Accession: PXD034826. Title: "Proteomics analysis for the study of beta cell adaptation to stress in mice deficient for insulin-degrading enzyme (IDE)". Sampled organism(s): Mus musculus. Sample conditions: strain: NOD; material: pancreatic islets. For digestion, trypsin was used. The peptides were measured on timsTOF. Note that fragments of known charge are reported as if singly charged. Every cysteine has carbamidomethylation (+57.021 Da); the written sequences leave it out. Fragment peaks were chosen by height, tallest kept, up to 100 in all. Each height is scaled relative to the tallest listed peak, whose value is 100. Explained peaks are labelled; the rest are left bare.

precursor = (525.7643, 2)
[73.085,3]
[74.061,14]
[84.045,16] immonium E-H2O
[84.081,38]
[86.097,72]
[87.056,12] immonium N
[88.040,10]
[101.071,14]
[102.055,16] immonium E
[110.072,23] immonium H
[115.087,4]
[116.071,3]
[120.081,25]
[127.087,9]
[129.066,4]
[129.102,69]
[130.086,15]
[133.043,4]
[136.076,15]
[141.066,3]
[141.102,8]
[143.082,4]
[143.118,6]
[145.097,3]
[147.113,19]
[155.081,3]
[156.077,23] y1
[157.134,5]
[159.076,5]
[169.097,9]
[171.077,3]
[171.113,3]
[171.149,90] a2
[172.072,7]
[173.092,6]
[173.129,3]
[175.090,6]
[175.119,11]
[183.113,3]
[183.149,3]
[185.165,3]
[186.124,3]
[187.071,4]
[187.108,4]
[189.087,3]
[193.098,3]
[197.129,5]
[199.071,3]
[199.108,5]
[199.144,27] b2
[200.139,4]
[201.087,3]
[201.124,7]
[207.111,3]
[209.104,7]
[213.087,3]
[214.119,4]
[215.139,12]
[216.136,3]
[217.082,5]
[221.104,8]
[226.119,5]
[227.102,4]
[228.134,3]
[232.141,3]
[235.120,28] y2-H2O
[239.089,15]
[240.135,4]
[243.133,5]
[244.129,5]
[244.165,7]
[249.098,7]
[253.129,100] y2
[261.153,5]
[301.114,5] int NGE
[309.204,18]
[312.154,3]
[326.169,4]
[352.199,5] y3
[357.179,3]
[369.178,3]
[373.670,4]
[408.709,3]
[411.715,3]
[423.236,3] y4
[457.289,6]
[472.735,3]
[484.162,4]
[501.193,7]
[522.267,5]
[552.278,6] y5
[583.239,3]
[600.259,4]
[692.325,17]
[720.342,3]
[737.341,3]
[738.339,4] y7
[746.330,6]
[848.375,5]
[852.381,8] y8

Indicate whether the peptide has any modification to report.
Nope.

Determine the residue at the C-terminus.
Histidine, symbol H.

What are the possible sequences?
VVNGEEAVPH (0.99)

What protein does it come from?
Chymotrypsin-like elastase family member 3B (Cela3b, Q9CQ52), residues 28 to 37; it is shared, with other genes numbering 1.

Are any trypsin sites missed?
Count: 0.